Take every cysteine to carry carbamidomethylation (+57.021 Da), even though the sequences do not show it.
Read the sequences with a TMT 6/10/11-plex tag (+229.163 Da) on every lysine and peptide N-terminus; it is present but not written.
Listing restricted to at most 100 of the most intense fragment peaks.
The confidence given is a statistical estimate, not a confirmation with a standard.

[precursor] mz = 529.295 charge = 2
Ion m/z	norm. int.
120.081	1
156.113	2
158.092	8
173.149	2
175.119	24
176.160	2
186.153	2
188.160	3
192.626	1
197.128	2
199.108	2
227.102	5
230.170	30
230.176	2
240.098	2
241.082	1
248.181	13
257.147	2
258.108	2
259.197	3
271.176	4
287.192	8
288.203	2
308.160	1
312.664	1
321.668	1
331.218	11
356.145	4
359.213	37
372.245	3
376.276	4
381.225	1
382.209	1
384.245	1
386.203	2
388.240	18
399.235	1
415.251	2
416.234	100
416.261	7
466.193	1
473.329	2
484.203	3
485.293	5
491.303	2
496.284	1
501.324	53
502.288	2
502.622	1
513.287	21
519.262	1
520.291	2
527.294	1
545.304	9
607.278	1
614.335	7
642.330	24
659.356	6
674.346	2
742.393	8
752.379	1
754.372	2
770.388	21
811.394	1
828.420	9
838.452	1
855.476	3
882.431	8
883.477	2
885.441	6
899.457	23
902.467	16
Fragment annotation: 158.092 [y1-NH3], 175.119 [y1], 230.170 [tag ion], 259.197 [a1], 271.176 [y2-NH3], 287.192 [b1], 288.203 [y2], 356.145 [internal PEE], 384.245 [b2], 386.203 [y6++], 399.235 [y3-NH3], 416.261 [y3], 484.203 [internal PEEQ], 485.293 [a3], 513.287 [b3], 520.291 [precursor-H2O++], 527.294 [y4-H2O], 545.304 [y4], 614.335 [a4], 642.330 [b4], 674.346 [y5], 742.393 [a5], 752.379 [b5-H2O], 754.372 [y6-NH3], 770.388 [b5], 855.476 [a6], 883.477 [b6]
Top candidate: GPEEQLR
Confidence: secure, 99%
Mods: only the fixed ones | Molecular formula: C42[13C]4H77N12[15N]O15 | Calculated monoisotopic mass: 1056.5767 Da | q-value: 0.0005 | Neutral mass: 1056.575 Da

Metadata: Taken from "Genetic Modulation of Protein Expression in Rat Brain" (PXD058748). The sample was obtained from Rattus norvegicus. The sample: material: whole brain. Protein cleavage by trypsin. Fragmentation was carried out by HCD, with Orbitrap Fusion as the instrument.